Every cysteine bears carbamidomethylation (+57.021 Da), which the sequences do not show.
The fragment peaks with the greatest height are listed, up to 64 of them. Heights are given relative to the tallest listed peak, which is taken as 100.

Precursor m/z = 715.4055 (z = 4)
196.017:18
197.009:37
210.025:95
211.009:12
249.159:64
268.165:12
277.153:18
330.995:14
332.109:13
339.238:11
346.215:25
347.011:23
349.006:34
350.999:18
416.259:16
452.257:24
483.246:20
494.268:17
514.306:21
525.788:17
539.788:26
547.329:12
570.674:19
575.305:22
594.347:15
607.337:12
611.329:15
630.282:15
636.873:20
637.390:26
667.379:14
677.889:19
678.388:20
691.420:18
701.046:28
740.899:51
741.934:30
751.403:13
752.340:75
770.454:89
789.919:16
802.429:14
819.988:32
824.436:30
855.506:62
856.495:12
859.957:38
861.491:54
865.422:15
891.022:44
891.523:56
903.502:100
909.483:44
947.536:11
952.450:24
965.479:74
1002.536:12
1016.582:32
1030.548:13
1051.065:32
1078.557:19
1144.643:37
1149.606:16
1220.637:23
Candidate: YIYNRSPAIAAVGPIKQLPDFKQIR
Probability correct: 99%
Elemental formula: C133H212N36O34
Calculated monoisotopic mass: 2857.5967 Da
Error: -1.3 ppm
Share of listed intensity explained: 53%
Cleavages seen: 13 of 24
Protein match: Mitochondrial-processing peptidase subunit beta (PMPCB, O75439)
Species: Homo sapiens
Precursor neutral mass: 2857.593 Da
Order not fixed by the main ion series: Y1-I2, Y3-A8, P14-I15, P19-D20, F21-K22, Q23-R25
What each peak is:
m/z 903.50: y7
m/z 770.45: y13 2+
m/z 965.48: b8
m/z 249.16: a2
m/z 855.51: y15 2+
m/z 891.52: y16 2+ 13C
m/z 861.49: y23 3+
m/z 891.02: y16 2+
m/z 1144.64: y9
m/z 1016.58: y8
m/z 819.99: y14 2+
m/z 741.93: y12 2+
m/z 539.79: b9 2+
m/z 346.22: y5 2+
m/z 452.26: y7 2+
m/z 1220.64: b11
m/z 575.31: b10 2+
m/z 636.87: y10 2+
m/z 483.25: b8 2+
m/z 1078.56: b9
m/z 570.67: y15 3+
m/z 691.42: y5
m/z 277.15: b2
m/z 416.26: y3
m/z 1149.61: b10
m/z 594.35: y16 3+
m/z 268.17: int. GPI
m/z 339.24: int. PIK
Probably mixed in: SEDFSLPAYMDR (2+), giving b3 332.11, y6 752.34, y7 865.42, y8 952.45

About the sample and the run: Species in the dataset: Homo sapiens and Mus musculus. The digestion used trypsin. The spectra were recorded on Q Exactive.